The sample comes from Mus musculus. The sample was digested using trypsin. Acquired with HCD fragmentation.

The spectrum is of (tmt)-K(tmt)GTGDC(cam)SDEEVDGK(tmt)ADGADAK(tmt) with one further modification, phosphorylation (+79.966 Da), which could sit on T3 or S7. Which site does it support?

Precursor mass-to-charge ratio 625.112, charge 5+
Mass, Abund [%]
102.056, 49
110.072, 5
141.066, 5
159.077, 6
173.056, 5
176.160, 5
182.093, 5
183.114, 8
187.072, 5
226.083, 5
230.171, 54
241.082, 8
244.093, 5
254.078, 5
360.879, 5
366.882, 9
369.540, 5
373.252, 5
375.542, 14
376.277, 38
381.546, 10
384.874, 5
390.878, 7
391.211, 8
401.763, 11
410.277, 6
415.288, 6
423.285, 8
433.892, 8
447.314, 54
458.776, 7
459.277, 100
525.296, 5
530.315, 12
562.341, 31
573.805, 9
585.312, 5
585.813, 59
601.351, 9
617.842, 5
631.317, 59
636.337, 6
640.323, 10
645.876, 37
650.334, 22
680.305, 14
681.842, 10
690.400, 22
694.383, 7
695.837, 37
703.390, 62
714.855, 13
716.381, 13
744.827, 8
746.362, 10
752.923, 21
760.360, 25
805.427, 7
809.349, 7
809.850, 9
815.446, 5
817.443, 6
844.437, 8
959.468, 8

The site is S7, that is, (tmt)-K(tmt)GTGDC(cam)S(ph)DEEVDGK(tmt)ADGADAK(tmt). The site that agrees with b3++ at 373.252, b4++ at 401.763 and b5++ at 459.277 is S7 and not T3.

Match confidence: almost certain
Annotation:
| m/z | ion |
|---|---|
| 376.28 | y1 |
| 447.31 | y2 |
| 562.34 | y3 |
| 690.40 | y5 |
| 805.43 | y6 |
| 645.88 | y9++ |
| 703.39 | y10++ |
| 752.92 | y11++ |
| 817.44 | y12++ |
| 373.25 | b3++ |
| 401.76 | b4++ |
| 459.28 | b5++ |
| 680.31 | b8++ |
| 744.83 | b9++ |
| 809.35 | b10++ |
| 694.38 | y10-H2O++ |
| 573.81 | b7-H3PO4++ |
| 631.32 | b8-H3PO4++ |
| 695.84 | b9-H3PO4++ |
| 760.36 | b10-H3PO4++ |
| 141.07 | int GT-H2O |
| 159.08 | int GT |
| 173.06 | int GD |
| 187.07 | int AD |
| 244.09 | int ADG |
| 415.29 | int GK(tmt) |
| 530.32 | int DGK(tmt) |
| 601.35 | int DGK(tmt)A |
| 102.06 | immonium E |
| 230.17 | whole tag |
| 809.85 | b10++ M+1 |